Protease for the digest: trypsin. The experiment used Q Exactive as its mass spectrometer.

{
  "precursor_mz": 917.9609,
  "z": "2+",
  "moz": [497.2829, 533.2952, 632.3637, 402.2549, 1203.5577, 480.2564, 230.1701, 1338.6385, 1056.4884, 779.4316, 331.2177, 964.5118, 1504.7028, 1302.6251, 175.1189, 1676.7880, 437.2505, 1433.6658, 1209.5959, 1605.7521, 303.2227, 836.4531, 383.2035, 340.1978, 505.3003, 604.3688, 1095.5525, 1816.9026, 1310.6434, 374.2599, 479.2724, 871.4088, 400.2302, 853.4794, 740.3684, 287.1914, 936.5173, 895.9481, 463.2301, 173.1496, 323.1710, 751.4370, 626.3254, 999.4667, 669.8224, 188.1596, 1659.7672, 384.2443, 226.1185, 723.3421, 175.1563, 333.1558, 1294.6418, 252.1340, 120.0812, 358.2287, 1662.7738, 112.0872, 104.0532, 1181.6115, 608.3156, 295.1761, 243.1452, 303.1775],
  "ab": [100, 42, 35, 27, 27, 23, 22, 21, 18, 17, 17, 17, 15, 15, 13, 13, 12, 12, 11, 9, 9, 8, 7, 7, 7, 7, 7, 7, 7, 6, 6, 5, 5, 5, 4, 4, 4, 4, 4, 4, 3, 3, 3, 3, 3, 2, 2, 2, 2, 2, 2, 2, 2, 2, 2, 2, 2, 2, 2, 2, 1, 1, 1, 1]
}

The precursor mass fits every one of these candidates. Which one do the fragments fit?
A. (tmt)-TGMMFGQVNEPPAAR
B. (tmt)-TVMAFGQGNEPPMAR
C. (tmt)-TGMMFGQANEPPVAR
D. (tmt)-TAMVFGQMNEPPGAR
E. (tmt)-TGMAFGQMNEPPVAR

Answer: D
b and y ions matched: 3 for A, 11 for B, 3 for C, 23 for D and 3 for E.

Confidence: 99%
Identified fragments:
m/z 104.0532: immonium M
m/z 112.0872: immonium R-NH3
m/z 120.0812: immonium F
m/z 175.1189: y(1)
m/z 226.1185: int PGA
m/z 230.1701: intact tag
m/z 252.1340: int PPG
m/z 303.1775: y(3)
m/z 303.2227: a(1)
m/z 323.1710: int PPGA
m/z 331.2177: b(1)
m/z 333.1558: int FGQ
m/z 374.2599: a(2)
m/z 383.2035: y(4)-NH3
m/z 384.2443: b(2)-H2O
m/z 400.2302: y(4)
m/z 402.2549: b(2)
m/z 480.2564: y(5)-NH3
m/z 497.2829: y(5)
m/z 505.3003: a(3)
m/z 533.2952: b(3)
m/z 604.3688: a(4)
m/z 608.3156: y(6)-H2O
m/z 626.3254: y(6)
m/z 632.3637: b(4)
m/z 723.3421: y(7)-NH3
m/z 740.3684: y(7)
m/z 751.4370: a(5)
m/z 779.4316: b(5)
m/z 836.4531: b(6)
m/z 871.4088: y(8)
m/z 936.5173: a(7)
m/z 964.5118: b(7)
m/z 999.4667: y(9)
m/z 1056.4884: y(10)
m/z 1095.5525: b(8)
m/z 1203.5577: y(11)
m/z 1209.5959: b(9)
m/z 1302.6251: y(12)
m/z 1310.6434: a(10)
m/z 1338.6385: b(10)
m/z 1433.6658: y(13)
m/z 1504.7028: y(14)